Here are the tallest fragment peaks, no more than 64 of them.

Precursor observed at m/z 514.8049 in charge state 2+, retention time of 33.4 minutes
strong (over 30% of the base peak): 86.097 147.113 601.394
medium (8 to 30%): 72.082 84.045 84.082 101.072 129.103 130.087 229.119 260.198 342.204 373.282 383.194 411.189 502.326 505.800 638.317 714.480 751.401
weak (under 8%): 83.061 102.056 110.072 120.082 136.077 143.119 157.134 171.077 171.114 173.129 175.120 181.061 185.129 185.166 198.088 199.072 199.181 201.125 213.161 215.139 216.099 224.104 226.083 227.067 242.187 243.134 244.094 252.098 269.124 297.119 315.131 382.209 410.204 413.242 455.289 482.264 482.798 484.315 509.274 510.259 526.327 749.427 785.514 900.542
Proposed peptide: QS(fo)ALVELLK, probable, 90%
PTMs: formylation on S2; Molecular formula: C46H81N11O15; Intensity explained: 86%; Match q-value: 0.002; Residues whose order the peaks leave open: none
Annotated peaks:
* 72.082 = imm. V
* 84.045 = imm. E-18
* 84.082 = imm. K-17
* 86.097 = imm. L/I
* 101.072 = a1
* 102.056 = imm. E
* 129.103 = y1-18
* 130.087 = y1-17
* 147.113 = y1
* 157.134 = int(AL-28)
* 185.129 = int(AL)
* 185.166 = int(LV-28)
* 201.125 = int(VE-28)
* 213.161 = int(LV)
* 215.139 = int(EL-28)
* 216.099 = a2
* 226.083 = b2-18
* 227.067 = b2-17
* 229.119 = int(VE)
* 242.187 = y2-18
* 243.134 = int(EL)
* 244.094 = b2
* 260.198 = y2
* 297.119 = b3-18
* 315.131 = b3
* 342.204 = int(LVE)
* 373.282 = y3
* 410.204 = b4-18
* 411.189 = b4-17
* 413.242 = int(ALVE)
* 455.289 = int(LVEL)
* 484.315 = y4-18
* 502.326 = y4
* 505.800 = precursor-18^2
* 509.274 = b5-18
* 510.259 = b5-17
* 601.394 = y5
* 638.317 = b6-18
* 714.480 = y6
* 751.401 = b7-18
* 785.514 = y7
* 900.542 = y8

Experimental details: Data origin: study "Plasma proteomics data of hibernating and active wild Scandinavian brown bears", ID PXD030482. Organism of origin: Ursus arctos arctos. The sample: material: blood plasma (EDTA); extract: 50K MWCO filter permeate. Protein digestion was performed with trypsin. Instrument: Q Exactive HF, HCD.